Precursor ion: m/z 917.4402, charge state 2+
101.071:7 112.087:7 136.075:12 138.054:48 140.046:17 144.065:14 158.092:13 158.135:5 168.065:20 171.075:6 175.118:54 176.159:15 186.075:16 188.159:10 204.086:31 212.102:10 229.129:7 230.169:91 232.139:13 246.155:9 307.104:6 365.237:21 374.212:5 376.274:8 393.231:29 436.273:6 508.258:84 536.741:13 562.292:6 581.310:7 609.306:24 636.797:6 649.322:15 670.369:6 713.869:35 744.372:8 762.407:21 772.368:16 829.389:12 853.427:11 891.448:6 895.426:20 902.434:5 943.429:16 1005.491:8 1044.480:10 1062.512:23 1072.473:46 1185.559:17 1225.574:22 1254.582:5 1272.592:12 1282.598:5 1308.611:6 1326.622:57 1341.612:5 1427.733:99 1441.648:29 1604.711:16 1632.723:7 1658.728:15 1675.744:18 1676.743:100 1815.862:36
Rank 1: (+229.16)-YDTYGNEISSTQAR
Reliability: secure, 99%
Modifications: a TMT 6/10/11-plex tag on the N-terminus
Monoisotopic mass: 1832.8744 Da
Precursor mass error: -4.6 ppm
Bond coverage: 12 of 13
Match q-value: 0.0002
Order not fixed by the main ion series: S10-T11
Annotation: {"whole tag": 230.169, "b2": 508.258, "y12": 1326.622, "y1": 175.118, "b7": 1072.473, "y13": 1441.648, "b1": 393.231, "b3": 609.306, "y10": 1062.512, "y11": 1225.574, "y7": 762.407, "a1": 365.237, "b8": 1185.559, "b6": 943.429, "b4": 772.368, "y6": 649.322, "y1-NH3": 158.092, "b5": 829.389, "b9": 1272.592, "Imm-Y": 136.075, "a7": 1044.480, "y2": 246.155, "a4": 744.372, "y9": 1005.491, "Imm-Q": 101.071, "a3": 581.310, "Imm-R-NH3": 112.087, "y2-NH3": 229.129, "y12-H2O": 1308.611, "y5": 562.292, "y8": 891.448, "b9-H2O": 1254.582, "b10-H2O": 1341.612, "y3": 374.212}

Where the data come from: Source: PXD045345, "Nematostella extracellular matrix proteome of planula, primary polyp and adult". Organism: Nematostella vectensis. The proteins underwent trypsin digestion. Note that the instrument was Q Exactive.